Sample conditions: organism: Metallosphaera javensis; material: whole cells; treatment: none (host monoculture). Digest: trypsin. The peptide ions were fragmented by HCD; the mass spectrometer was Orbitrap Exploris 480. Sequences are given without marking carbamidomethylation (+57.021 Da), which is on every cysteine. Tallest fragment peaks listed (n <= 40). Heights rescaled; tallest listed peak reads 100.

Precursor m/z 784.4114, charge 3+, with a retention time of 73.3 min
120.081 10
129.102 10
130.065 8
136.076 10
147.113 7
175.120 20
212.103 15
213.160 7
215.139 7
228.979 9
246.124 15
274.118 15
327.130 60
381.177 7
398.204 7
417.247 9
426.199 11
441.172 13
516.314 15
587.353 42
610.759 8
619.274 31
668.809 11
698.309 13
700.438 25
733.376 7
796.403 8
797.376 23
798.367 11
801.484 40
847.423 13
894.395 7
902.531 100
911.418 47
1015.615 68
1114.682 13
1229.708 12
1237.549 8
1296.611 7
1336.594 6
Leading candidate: IGHM[Oxidation]GWVNPNDVITTIAVLER (0.99)
Elemental formula: C104H167N29O31S
Calculated monoisotopic mass: 2350.2104 Da
Precursor mass error: +0.9 ppm
Bonds covered: 13 of 20
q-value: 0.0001
Residues whose order the peaks leave open: I1-W6, P9-N10, L19-E20
Identified fragments: 175.120 [y1+], 417.247 [y3+], 516.314 [y4+], 587.353 [y5+], 700.438 [y6+], 801.484 [y7+], 902.531 [y8+], 1015.615 [y9+], 1114.682 [y10+], 1229.708 [y11+], 698.309 [b6+], 797.376 [b7+], 911.418 [b8+], 1237.549 [b11+], 619.274 [b11++], 668.809 [b12++], 733.376 [b7-CH4SO+], 847.423 [b8-CH4SO+], 894.395 [b8-NH3+], 610.759 [b11-NH3++], 212.103 [internal-NP], 213.160 [internal-VI], 215.139 [internal-IT], 327.130 [internal-PND], 426.199 [internal-PNDV], 441.172 [internal-NPND]